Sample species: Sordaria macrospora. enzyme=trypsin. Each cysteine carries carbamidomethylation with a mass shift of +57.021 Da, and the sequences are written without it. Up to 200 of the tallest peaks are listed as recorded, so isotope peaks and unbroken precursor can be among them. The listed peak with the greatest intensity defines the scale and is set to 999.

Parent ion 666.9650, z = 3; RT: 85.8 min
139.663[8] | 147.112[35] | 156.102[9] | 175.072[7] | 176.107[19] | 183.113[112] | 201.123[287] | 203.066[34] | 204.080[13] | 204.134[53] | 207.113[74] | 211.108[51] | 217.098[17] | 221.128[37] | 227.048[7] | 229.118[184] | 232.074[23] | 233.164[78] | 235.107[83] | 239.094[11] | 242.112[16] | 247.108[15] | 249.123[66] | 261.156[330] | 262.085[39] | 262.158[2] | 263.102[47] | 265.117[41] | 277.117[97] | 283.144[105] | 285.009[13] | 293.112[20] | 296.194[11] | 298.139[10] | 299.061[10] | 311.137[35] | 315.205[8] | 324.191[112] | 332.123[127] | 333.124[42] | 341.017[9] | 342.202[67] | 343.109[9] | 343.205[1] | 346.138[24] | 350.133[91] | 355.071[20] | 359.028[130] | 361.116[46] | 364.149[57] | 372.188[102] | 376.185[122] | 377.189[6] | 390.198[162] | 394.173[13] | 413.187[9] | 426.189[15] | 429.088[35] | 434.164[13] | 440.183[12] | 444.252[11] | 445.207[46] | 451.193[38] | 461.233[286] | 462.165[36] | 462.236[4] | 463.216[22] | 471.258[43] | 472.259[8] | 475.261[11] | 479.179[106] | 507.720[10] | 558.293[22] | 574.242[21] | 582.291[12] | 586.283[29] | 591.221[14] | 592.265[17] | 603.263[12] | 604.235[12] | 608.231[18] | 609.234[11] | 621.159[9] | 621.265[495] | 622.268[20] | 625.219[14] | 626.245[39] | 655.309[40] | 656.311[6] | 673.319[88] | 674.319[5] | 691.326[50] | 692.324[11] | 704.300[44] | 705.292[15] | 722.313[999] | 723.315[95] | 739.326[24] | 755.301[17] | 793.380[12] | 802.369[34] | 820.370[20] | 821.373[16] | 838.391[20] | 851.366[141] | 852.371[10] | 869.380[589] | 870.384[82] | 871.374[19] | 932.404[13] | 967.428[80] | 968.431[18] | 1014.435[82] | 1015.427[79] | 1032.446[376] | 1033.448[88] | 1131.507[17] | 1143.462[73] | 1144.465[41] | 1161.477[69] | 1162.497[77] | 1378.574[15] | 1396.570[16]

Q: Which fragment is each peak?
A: 147.112 -> y1 +K, 204.134 -> y2 +G, 261.156 -> y3 +G, 390.198 -> y4 +E, 461.233 -> y5 +A, 621.265 -> y6 +C, 311.137 -> y6^2, 722.313 -> y7 +T, 869.380 -> y8 +F, 1032.446 -> y9 +Y, 1161.477 -> y10 +E, 229.118 -> b2 +EV, 342.202 -> b3 +L, 691.326 -> b6 +FDS, 838.391 -> b7 +F, 967.428 -> b8 +E, 372.188 -> y4-18, 603.263 -> y6-18, 604.235 -> y6-17, 704.300 -> y7-18, 705.292 -> y7-17, 851.366 -> y8-18, 426.189 -> y8-18^2, 1014.435 -> y9-18, 507.720 -> y9-18^2, 1143.462 -> y10-18, 1378.574 -> y12-17, 211.108 -> b2-18, 324.191 -> b3-18, 471.258 -> b4-18, 586.283 -> b5-18, 673.319 -> b6-18, 201.123 -> a2, 175.072 -> int DS-28, 203.066 -> int DS, 204.080 -> int CA-28, 207.113 -> int SF-28, 217.098 -> int SF-18, 221.128 -> int FT-28, 232.074 -> int CA, 235.107 -> int SF, 249.123 -> int FT, 262.085 -> int TC, 263.102 -> int FD, 265.117 -> int EY-28, 277.117 -> int FE, 293.112 -> int EY, 332.123 -> int FDS-18, 333.124 -> int TCA, 343.109 -> int CAE-18, 346.138 -> int SFE-18, 350.133 -> int FDS, 361.116 -> int CAE, 364.149 -> int SFE, 376.185 -> int LFD, 440.183 -> int FEY, 462.165 -> int TCAE, 463.216 -> int LFDS, 479.179 -> int DSFE, 262.158 -> y3 iso1, 343.205 -> b3 iso1, 377.189 -> int LFD iso1, 462.236 -> y5 iso1, 472.259 -> b4-18 iso1, 622.268 -> y6 iso1, 674.319 -> b6-18 iso1, 692.324 -> b6 iso1, 723.315 -> y7 iso1, 852.371 -> y8-18 iso1, 870.384 -> y8 iso1, 968.431 -> b8 iso1, 1033.448 -> y9 iso1, 1144.465 -> y10-18 iso1

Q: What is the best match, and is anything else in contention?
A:
- EVLFDSFEYFTCAEGGK	very strong